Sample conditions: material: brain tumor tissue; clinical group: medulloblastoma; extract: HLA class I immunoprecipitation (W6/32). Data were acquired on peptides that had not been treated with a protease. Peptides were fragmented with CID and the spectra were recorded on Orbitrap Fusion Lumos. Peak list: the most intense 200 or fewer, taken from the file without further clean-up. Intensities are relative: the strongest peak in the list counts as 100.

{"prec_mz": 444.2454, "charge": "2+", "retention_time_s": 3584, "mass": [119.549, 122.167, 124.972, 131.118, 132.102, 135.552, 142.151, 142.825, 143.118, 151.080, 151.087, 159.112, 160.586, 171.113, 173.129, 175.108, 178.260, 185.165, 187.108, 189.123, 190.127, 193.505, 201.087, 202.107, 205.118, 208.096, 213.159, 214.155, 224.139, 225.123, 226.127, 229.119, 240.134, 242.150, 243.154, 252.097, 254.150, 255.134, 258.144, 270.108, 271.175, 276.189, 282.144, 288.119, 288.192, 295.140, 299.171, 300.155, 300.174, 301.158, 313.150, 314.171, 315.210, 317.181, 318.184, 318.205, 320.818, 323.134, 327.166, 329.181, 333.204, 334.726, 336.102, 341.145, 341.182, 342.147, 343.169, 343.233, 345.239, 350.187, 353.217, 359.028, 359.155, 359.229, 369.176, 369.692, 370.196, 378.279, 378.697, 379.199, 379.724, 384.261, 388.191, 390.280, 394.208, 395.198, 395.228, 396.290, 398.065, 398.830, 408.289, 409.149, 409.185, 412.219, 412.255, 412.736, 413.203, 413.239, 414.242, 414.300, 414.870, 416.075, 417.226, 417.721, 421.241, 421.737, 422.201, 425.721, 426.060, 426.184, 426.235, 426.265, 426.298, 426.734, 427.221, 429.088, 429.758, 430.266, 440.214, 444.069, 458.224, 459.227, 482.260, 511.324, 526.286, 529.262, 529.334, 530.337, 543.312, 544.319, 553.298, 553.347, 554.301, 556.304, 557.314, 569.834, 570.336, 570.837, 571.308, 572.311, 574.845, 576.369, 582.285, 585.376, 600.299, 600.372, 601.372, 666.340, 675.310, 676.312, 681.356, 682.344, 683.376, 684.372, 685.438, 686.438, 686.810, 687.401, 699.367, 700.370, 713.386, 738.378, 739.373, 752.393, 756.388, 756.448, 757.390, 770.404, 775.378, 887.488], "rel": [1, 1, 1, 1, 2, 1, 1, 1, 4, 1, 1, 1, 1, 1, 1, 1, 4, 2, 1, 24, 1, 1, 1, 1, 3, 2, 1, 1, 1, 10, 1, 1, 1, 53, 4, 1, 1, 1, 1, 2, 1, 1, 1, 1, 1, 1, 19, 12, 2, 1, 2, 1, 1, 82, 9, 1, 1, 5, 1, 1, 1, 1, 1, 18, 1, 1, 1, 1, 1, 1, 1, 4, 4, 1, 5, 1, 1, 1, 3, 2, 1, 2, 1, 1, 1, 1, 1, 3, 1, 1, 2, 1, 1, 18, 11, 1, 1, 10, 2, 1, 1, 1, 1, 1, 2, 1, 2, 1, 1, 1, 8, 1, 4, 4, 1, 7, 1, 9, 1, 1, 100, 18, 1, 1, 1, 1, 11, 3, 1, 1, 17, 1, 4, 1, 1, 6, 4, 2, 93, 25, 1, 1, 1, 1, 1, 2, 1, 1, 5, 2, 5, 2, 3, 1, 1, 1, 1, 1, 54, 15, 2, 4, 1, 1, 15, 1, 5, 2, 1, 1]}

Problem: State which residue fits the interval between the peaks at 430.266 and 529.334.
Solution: A difference of 99.068 is observed; it matches valine (V), residue mass 99.068.

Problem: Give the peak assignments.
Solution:
| m/z | ion |
|---|---|
| 132.102 | y1 |
| 189.123 | y2 |
| 317.181 | y3 |
| 430.266 | y4 |
| 529.334 | y5 |
| 600.372 | y6 |
| 687.401 | y7 |
| 201.087 | b2 |
| 288.119 | b3 |
| 359.155 | b4 |
| 458.224 | b5 |
| 571.308 | b6 |
| 699.367 | b7 |
| 756.388 | b8 |
| 171.113 | y2-H2O |
| 299.171 | y3-H2O |
| 300.155 | y3-NH3 |
| 412.255 | y4-H2O |
| 413.239 | y4-NH3 |
| 270.108 | b3-H2O |
| 341.145 | b4-H2O |
| 440.214 | b5-H2O |
| 553.298 | b6-H2O |
| 681.356 | b7-H2O |
| 682.344 | b7-NH3 |
| 738.378 | b8-H2O |
| 543.312 | a6 |
| 887.488 | p |
| 185.165 | VI-CO internal |
| 213.159 | VI internal |
| 214.155 | IQ-CO internal |
| 240.134 | SAV-H2O internal |
| 242.150 | IQ internal |
| 258.144 | SAV internal |
| 329.181 | ASAV internal |
| 190.127 | y2 iso1 |
| 243.154 | IQ internal iso1 |
| 300.174 | y3-H2O iso1 |
| 301.158 | y3-NH3 iso1 |
| 318.184 | y3 iso1 |
| 342.147 | b4-H2O iso1 |
| 414.242 | y4-NH3 iso1 |
| 459.227 | b5 iso1 |
| 530.337 | y5 iso1 |
| 544.319 | a6 iso1 |
| 554.301 | b6-H2O iso1 |
| 572.311 | b6 iso1 |
| 601.372 | y6 iso1 |
| 700.370 | b7 iso1 |
| 757.390 | b8 iso1 |

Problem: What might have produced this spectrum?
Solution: EASAVIQGL
Confidence: secure

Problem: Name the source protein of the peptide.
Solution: WD repeat-containing protein 75 (WDR75, Q8IWA0), residues 322 to 330.

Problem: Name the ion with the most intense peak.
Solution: The annotation at m/z 458.224 is b5, which stands for the first 5 residues (EASAV), charge 1+.